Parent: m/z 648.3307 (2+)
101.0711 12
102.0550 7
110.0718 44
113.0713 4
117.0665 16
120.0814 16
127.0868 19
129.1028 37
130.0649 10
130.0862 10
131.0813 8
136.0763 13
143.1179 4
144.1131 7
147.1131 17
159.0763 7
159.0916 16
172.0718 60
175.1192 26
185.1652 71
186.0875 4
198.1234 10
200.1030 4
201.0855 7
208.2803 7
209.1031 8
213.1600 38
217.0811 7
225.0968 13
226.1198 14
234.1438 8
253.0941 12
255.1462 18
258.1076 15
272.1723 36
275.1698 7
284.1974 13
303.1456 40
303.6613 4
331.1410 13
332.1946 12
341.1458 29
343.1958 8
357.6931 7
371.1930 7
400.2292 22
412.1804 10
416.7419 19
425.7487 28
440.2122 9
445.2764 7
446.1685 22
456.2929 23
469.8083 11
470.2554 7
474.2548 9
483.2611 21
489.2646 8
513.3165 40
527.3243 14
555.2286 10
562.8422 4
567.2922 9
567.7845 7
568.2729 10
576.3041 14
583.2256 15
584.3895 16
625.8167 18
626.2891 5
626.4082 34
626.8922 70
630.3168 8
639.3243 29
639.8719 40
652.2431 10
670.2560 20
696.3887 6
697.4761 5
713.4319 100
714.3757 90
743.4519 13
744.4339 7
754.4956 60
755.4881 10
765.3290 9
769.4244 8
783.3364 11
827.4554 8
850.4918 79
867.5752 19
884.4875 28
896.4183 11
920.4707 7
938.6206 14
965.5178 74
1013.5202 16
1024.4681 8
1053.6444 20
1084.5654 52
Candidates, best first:
* [Carbamidomethyl]-SWDHSIIQPR	70%
* [Carbamidomethyl]-SWDHSILQPR	20%
These differ only by I and L, which have the same mass.
Precursor neutral mass: 1294.647 Da
Fragment assignments under the best match:
m/z 713.43: y6+
m/z 850.49: y7+
m/z 965.52: y8+
m/z 110.07: imm. H
m/z 303.15: a2+
m/z 513.32: y4+
m/z 272.17: y2+
m/z 626.41: y5+
m/z 639.32: precursor-H2O++
m/z 425.75: y7++
m/z 175.12: y1+
m/z 446.17: b3+
m/z 400.23: y3+
m/z 483.26: y8++
m/z 670.26: b5+
m/z 416.74: y7-H2O++
m/z 255.15: y2-NH3+
m/z 117.07: a1+
m/z 159.09: imm. W
m/z 583.23: b4+
m/z 576.30: y9++
m/z 226.12: int QP
m/z 225.10: int HS
m/z 331.14: b2+
m/z 253.09: int DH
m/z 101.07: imm. Q
m/z 783.34: b6+
m/z 896.42: b7+
m/z 555.23: a4+
m/z 652.24: b5-H2O+
m/z 198.12: int QP-CO
m/z 474.25: y8-H2O++
m/z 765.33: b6-H2O+
m/z 567.29: y9-H2O++
m/z 567.78: y9-NH3++

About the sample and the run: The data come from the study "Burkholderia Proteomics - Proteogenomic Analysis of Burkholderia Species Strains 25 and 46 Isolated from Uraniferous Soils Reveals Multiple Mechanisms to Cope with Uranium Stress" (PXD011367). The sample was taken from Burkholderia sp. H5.7(2011). Sample details: strain: SRS-46; genome: SAMN08567954; material: cells; treatment: untreated (no uranium); dose: 0 µM uranium; time: 1 day; medium: 4 M medium with 0.04% yeast extract. Proteolysis: trypsin. MS instrument: Q Exactive.